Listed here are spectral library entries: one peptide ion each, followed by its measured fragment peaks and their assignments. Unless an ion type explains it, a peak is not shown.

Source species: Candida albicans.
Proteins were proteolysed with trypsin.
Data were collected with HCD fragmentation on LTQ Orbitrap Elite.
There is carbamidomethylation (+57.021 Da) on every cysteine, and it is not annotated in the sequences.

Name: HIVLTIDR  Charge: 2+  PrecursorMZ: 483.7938
110.072 100 imm H
175.120 59 y1
223.157 79 a2
251.152 29 b2
332.210 11 b3-H2O
504.283 9 y4
617.370 12 y5
699.419 45 y6-NH3
716.438 55 y6
829.519 21 y7
Assignment confidence: 99%